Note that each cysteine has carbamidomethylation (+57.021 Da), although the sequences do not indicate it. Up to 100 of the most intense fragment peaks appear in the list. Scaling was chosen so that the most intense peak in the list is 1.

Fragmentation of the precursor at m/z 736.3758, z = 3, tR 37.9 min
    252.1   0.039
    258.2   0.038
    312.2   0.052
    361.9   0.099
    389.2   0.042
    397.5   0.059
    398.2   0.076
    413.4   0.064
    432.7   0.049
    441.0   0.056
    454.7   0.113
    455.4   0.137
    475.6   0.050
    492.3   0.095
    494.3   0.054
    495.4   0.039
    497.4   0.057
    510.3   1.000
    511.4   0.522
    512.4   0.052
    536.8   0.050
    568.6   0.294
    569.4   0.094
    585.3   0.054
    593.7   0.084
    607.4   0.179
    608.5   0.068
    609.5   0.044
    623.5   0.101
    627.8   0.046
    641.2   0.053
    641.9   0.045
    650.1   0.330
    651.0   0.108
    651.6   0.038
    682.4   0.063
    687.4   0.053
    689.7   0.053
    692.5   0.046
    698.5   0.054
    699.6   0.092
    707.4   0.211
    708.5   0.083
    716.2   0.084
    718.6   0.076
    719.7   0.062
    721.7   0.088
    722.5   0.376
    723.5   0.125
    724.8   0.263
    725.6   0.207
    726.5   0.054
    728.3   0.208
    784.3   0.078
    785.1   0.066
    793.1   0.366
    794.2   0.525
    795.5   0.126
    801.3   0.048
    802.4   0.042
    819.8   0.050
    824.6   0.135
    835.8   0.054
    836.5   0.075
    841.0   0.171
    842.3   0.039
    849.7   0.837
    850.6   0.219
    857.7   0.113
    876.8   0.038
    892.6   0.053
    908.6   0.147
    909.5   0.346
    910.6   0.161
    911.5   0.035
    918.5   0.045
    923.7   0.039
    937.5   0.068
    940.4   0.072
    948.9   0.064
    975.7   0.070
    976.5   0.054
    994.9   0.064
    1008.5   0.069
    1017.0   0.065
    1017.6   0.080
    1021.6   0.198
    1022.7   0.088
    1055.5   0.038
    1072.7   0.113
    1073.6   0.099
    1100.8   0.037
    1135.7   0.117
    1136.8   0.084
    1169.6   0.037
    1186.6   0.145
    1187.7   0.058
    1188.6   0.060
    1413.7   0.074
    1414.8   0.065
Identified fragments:
312.2	y2
413.4	y3
510.3	y4
623.5	y5
909.5	y8
1072.7	y9
536.8	y9++
1186.6	y10
593.7	y10++
857.7	y14++
975.7	y16++
258.2	b2
494.3	b4
607.4	b5
722.5	b6
361.9	b6++
908.6	b7
454.7	b7++
1021.6	b8
1135.7	b9
568.6	b9++
650.1	b10++
1413.7	b11
707.4	b11++
793.1	b13++
849.7	b14++
492.3	y4-H2O
1055.5	y9-NH3
1169.6	y10-NH3
608.5	b5 13C
723.5	b6 13C
910.6	y8 13C
1022.7	b8 13C
1136.8	b9 13C
1187.7	y10 13C
1414.8	b11 13C
Top hit: TRHVLDWLNYDGNLPTHR
Match confidence: confident, 99%
Alternative assignments: none found
Modifications: none; Theoretical neutral mass: 2206.1032 Da; Mass error: +1.1 ppm; Bond coverage: 13 of 17; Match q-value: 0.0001; Taxon: Trypanosoma brucei

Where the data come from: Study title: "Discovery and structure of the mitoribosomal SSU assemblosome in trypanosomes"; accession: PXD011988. Organism: Trypanosoma brucei brucei TREU927. Sample conditions: strain: TREU927; material: affinity-purified mitoribosomal small subunit assembly intermediate. The proteins were cleaved with trypsin. The data come from LTQ Orbitrap Elite. Expect fragment mass errors of up to 0.5 m/z.